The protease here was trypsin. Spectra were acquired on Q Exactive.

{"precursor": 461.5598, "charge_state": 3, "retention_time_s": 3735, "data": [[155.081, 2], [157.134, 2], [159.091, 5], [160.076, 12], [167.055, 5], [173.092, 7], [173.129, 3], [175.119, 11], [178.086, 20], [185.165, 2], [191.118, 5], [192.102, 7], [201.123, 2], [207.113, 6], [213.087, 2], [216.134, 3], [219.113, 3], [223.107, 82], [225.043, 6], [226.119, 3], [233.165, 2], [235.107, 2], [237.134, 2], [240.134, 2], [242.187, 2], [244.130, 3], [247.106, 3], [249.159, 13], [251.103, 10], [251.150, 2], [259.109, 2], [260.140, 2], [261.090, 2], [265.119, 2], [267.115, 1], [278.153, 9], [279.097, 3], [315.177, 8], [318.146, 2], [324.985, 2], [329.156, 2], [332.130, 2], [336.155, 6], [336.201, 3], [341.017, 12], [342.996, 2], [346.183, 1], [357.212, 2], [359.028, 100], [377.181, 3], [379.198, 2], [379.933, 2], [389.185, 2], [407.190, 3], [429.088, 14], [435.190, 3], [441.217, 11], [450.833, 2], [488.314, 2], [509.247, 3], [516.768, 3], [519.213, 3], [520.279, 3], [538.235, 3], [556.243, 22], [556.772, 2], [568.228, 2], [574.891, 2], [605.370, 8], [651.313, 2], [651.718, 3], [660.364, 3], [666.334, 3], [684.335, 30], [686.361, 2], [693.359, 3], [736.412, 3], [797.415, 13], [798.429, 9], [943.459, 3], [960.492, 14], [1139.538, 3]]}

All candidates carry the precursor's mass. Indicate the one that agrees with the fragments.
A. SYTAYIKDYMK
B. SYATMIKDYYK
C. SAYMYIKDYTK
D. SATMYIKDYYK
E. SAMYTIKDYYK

Choose A, SYTAYIKDYMK.

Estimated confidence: 99%
Interpreted peaks:
- y2, 278.153
- y3, 441.217
- y4, 556.243
- y5, 684.335
- y6, 797.415
- y7, 960.492
- b2, 251.103
- y2-H2O, 260.140
- y4-H2O, 538.235
- y5-H2O, 666.334
- y7-NH3, 943.459
- a2, 223.107
- int YTA-H2O, 318.146
- int YTA, 336.155
- int IKD, 357.212
- int KDY, 407.190
- int YIKD, 520.279